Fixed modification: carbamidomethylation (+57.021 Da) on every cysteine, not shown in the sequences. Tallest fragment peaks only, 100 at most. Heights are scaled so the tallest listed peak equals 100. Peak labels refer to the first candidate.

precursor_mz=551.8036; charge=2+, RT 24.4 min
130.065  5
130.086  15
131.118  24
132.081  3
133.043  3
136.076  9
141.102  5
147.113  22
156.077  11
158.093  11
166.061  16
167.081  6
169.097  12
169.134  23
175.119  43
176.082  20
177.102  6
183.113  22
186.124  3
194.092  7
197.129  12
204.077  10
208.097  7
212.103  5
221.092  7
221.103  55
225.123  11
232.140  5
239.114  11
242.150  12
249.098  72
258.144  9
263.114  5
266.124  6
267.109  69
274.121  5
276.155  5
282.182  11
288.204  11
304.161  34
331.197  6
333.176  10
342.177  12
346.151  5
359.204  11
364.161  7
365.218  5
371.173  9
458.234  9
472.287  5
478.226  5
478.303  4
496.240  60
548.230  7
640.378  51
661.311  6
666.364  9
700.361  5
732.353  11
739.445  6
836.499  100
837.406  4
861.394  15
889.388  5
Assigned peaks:
| m/z | ion |
|---|---|
| 175.119 | y1 +R |
| 359.204 | y3 +PS |
| 472.287 | y4 +L |
| 640.378 | y6 +PA |
| 739.445 | y7 +V |
| 836.499 | y8 +P |
| 267.109 | b2 +EH |
| 364.161 | b3 +P |
| 158.093 | y1-NH3 |
| 342.177 | y3-NH3 |
| 249.098 | b2-H2O |
| 346.151 | b3-H2O |
| 239.114 | a2 |
| 141.102 | internal PA-CO |
| 169.097 | internal PA |
| 169.134 | internal PV-CO |
| 197.129 | internal PV |
| 282.182 | internal PAL |
| 365.218 | internal PVPA |
| 478.303 | internal PVPAL |
Proposed sequence: EHPVPALPSR
Estimated probability: 99%
Modifications: none
Calculated mass: 1101.5931 Da
Explained intensity: 48%
Bonds covered: 6 of 9
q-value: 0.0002
Measured neutral mass: 1101.593 Da
Order not shown by the fragments: E1-H2, P5-A6, P8-S9

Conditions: The sample under study is from Equus caballus. Recorded for this sample: material: synovial fluid; health: healthy; collection: post mortem, abattoir; extract: ProteoMiner low-abundance protein enrichment, on-bead tryptic digest. The proteins were cleaved with trypsin. Note that the instrument was Q Exactive.